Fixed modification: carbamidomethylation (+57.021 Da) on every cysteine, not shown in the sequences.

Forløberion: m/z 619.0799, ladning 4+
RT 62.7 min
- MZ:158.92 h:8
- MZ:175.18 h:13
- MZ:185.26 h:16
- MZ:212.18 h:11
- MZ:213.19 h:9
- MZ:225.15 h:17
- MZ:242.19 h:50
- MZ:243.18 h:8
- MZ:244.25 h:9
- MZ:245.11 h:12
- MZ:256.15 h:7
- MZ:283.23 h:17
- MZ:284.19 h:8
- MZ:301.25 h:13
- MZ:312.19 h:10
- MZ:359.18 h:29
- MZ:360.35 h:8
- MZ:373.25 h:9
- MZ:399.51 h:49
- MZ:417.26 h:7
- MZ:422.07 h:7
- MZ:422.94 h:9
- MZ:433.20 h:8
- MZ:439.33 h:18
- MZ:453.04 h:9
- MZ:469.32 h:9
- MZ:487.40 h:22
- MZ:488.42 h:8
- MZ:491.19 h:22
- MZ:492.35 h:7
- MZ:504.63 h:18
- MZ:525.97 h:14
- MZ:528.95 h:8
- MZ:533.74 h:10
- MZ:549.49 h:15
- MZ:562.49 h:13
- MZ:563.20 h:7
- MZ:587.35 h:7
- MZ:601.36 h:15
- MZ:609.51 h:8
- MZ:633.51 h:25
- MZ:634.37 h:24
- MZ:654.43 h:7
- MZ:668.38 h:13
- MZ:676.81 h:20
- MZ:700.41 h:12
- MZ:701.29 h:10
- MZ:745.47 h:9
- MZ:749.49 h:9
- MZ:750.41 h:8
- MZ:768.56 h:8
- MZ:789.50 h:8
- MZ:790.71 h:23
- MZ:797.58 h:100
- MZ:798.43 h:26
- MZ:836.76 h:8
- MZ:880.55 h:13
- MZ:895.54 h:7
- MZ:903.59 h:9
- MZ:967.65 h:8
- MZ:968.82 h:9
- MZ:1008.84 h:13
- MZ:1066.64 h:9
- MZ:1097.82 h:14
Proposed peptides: {"IQMLASHNLLSPANGEPNVKPSR": 0.99}
Modifications: none | Theoretical neutral mass: 2472.2907 Da | Precursor error: -0.1 ppm | Observed mass: 2472.290 Da
Fragment annotation: 175.18 y1, 225.15 b2-NH3, 242.19 b2, 244.25 y2-H2O or y4++, 359.18 y3, 360.35 y3 isotope, 373.25 b3, 399.51 y7++, 422.94 y12+++, 469.32 b4-NH3 or y4-H2O, 487.40 y4, 488.42 y4 isotope, 549.49 y10++, 633.51 y12++, 676.81 y13++, 700.41 y6, 797.58 y7, 798.43 y7 isotope, 895.54 b8, 1097.82 b21-H2O++ or y10

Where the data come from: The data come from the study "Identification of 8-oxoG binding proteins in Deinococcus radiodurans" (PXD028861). Sampled organism(s): Deinococcus radiodurans R1 = ATCC 13939 = DSM 20539. Experimental condition: strain: R1 (ATCC 13939); material: whole-cell lysate; genotype: wild type; treatment: 8-oxoG-modified RNA bait; medium: TGY; time: harvested at OD600 0.8; extract: RNA affinity pull-down eluate. Proteins were subjected to digestion with trypsin. Ion dissociation was performed by HCD. Fragment m/z values are accurate only to about 0.5.